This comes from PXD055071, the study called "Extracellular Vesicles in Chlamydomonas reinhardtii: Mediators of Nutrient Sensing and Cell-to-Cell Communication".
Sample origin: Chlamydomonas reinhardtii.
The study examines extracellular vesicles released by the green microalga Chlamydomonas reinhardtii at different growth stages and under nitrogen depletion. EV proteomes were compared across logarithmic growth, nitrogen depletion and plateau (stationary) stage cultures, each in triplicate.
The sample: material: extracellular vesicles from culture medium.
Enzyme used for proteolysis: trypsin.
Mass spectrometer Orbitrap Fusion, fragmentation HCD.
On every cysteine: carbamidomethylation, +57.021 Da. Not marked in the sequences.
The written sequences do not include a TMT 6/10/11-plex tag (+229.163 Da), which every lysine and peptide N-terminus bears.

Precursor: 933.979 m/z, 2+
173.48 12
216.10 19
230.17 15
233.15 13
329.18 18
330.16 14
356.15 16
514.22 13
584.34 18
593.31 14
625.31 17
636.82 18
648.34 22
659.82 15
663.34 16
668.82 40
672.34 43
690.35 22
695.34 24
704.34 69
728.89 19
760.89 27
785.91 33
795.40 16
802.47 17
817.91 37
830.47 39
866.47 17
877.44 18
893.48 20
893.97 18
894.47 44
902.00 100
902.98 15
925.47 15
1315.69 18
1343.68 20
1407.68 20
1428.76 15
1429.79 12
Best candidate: RM[Oxidation]DFVPEESAINTL, probability 0.99
Modified residues: oxidation on M2
Molecular formula: C78[13C]4H132N19[15N]O27S
Bonds covered: 8 of 13
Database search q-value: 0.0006
Observed mass: 1865.943 Da
Peptide ends: one end was not made by the enzyme
Order taken from the database: R1-D3, P6-E8, T13-L14
What each peak is:
y2: 233.15
b3: 648.34
b4: 795.40
b5: 894.47
b8^2: 625.31
b9^2: 668.82
b10: 1407.68
b10^2: 704.34
b11^2: 760.89
b12^2: 817.91
y3-H2O: 329.18
y3-NH3: 330.16
b3-CH4SO: 584.34
b5-CH4SO: 830.47
b5-NH3: 877.44
b9-H2O^2: 659.82
b10-CH4SO: 1343.68
b10-H2O^2: 695.34
a5: 866.47
precursor-NH3^2: 925.47
internal NT: 216.10
internal PEE: 356.15
internal PEESA: 514.22
cleaved tag: 230.17